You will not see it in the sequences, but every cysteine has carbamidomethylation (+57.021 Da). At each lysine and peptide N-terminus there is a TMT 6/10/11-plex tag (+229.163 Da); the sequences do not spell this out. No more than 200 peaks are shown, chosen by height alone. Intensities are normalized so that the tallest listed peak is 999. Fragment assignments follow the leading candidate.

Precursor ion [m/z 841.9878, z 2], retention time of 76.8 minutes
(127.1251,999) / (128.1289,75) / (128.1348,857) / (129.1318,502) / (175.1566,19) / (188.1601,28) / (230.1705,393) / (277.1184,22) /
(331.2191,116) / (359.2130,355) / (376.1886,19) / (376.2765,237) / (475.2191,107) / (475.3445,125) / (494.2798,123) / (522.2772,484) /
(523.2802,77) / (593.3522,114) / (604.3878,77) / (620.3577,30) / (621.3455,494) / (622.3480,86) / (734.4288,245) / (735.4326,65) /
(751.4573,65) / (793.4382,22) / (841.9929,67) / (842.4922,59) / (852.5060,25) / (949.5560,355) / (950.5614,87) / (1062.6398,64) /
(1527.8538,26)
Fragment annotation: y1 +K = 376.2765; y2 +V = 475.3445; y3 +E = 604.3878; y4 +F = 751.4573; y5 +T = 852.5060; y6 +P = 949.5560; y7 +L = 1062.6398; b1 +E = 359.2130; b2 +Y = 522.2772; b3 +V = 621.3455; b4 +L = 734.4288; a1 = 331.2191; a2 = 494.2798; a3 = 593.3522; precursor^2+ = 841.9929; int. FE = 277.1184; int. FEV = 376.1886; int. PTFE = 475.2191; intact tag = 230.1705; reporter = 127.1251; reporter = 128.1289; reporter = 128.1348; reporter = 129.1318; b2 isotope = 523.2802; b3 isotope = 622.3480; b4 isotope = 735.4326; precursor^2+ isotope = 842.4922; y6 isotope = 950.5614
Suggested sequence: EYVLPTFEVK
Certainty: confident, 99%
Elemental formula: C75[13C]8H129N13[15N]2O21
Calculated mass: 1681.9697 Da
Precursor error: -5.1 ppm
Share of listed intensity explained: 98%
Bond coverage: 9 of 9
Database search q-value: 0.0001
Order not shown by the fragments: none

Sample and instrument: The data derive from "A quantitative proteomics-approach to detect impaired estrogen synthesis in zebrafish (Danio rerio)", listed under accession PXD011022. The sample under study is from Danio rerio. Conditions of this sample: material: liver; time: 21 days exposure. Cleaved with trypsin. Acquisition was done on Q Exactive.